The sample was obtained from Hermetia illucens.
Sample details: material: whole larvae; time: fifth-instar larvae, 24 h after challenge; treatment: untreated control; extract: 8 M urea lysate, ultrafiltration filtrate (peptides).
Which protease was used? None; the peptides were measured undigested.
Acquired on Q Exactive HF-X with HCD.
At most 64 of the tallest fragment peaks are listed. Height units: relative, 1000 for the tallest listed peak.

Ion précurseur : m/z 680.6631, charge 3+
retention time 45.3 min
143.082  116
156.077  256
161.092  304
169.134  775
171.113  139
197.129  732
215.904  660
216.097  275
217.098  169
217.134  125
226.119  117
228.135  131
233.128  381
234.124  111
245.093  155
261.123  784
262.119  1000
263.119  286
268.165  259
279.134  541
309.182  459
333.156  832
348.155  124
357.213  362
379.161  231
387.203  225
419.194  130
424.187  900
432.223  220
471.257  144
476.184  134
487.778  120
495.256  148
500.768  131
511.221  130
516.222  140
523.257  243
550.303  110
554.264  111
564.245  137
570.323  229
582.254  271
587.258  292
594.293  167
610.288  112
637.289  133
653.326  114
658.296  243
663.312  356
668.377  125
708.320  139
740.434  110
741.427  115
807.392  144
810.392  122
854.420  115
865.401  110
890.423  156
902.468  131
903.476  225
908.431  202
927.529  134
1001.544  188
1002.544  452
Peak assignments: 279.134 = y2, 865.401 = y8, 143.082 = b2, 637.289 = b7, 708.320 = b8, 807.392 = b9, 908.431 = b10, 810.392 = b17++, 261.123 = y2-H2O, 424.187 = y8-H2O++, 890.423 = b10-H2O
Proposed peptides:
#1 AAGGWGHAVTPVASGYHAAPY (prob. 0.90)
Chemical formula: C94H130N26O26
Calculated mass: 2038.9650 Da
Intensity explained: 20%
Protein: Cuticle protein 16.5 (HERILL_LOCUS4026, A0A7R8UHP5)
Location: 38-58
Taxon: Hermetia illucens
Measured neutral mass: 2038.967 Da
Residues whose order the peaks leave open: G3-H7, P11-A13, S14-H17, P20-Y21